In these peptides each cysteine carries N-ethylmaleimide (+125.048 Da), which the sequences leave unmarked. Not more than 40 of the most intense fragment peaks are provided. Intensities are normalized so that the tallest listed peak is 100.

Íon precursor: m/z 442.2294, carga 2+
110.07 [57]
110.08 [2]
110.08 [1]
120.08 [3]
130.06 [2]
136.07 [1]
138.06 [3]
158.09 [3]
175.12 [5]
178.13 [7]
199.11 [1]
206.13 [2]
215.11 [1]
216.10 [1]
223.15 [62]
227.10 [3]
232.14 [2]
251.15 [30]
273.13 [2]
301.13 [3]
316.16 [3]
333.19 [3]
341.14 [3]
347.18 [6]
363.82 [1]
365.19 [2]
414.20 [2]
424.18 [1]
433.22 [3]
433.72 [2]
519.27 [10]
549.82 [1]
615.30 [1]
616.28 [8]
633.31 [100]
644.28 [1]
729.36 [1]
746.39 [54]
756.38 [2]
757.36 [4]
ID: HINWTGR - 99%
Share of listed intensity explained: 89%
Bond coverage: 6 of 6
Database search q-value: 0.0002
Neutral mass: 882.444 Da
Cleavage: one end was not made by the enzyme
Order taken from the database: none
Peaks accounted for:
110.07 [57] = imm H
110.08 [2] = ?
110.08 [1] = ?
120.08 [3] = ?
130.06 [2] = ?
136.07 [1] = ?
138.06 [3] = ?
158.09 [3] = y1-NH3
175.12 [5] = y1
178.13 [7] = ?
199.11 [1] = ?
206.13 [2] = ?
215.11 [1] = y2-NH3
216.10 [1] = ?
223.15 [62] = a2
227.10 [3] = ?
232.14 [2] = y2
251.15 [30] = b2
273.13 [2] = internal-NW-CO
301.13 [3] = internal-NW
316.16 [3] = y3-NH3
333.19 [3] = y3
341.14 [3] = ?
347.18 [6] = b3-H2O
363.82 [1] = ?
365.19 [2] = b3
414.20 [2] = ?
424.18 [1] = ?
433.22 [3] = p-H2O 2+
433.72 [2] = p-NH3 2+
519.27 [10] = y4
549.82 [1] = ?
615.30 [1] = y5-H2O
616.28 [8] = y5-NH3
633.31 [100] = y5
644.28 [1] = ?
729.36 [1] = y6-NH3
746.39 [54] = y6
756.38 [2] = ?
757.36 [4] = ?

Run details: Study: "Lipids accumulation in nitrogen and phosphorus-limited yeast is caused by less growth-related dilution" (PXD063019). The study covers Yarrowia lipolytica and Rhodotorula toruloides. Peptides were generated by digestion with trypsin. Peptides were fragmented with HCD.